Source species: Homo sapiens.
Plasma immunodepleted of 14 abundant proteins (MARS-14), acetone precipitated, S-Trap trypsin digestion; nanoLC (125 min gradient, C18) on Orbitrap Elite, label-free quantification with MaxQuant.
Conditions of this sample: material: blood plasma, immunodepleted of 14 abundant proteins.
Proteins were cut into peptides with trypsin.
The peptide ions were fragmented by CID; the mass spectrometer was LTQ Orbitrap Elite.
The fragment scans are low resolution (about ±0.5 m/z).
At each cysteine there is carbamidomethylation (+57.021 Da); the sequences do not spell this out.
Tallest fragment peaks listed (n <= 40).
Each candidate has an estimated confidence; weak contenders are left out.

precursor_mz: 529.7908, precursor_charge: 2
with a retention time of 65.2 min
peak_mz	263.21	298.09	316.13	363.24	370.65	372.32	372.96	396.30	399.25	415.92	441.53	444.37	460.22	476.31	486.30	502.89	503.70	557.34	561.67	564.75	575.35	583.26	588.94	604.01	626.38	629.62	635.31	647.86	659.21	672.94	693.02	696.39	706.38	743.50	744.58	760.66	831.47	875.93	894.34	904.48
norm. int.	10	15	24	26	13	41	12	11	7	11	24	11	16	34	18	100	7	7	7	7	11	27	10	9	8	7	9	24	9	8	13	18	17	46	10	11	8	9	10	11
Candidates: {"(fo)-LSSPAVITDK": 0.85}
Molecular formula: C46H79N11O17 | From protein: Plasminogen (PLG, P00747) | Protein positions: 671-680 | Organism: Homo sapiens
What each peak is: 298.09 = b_3-H2O, 316.13 = b_3, 363.24 = y_3, 372.32 = y_7++, 415.92 = y_8++, 476.31 = y_4, 557.34 = y_5-H2O, 575.35 = y_5, 583.26 = b_6, 696.39 = b_7, 743.50 = y_7, 744.58 = y_7 isotope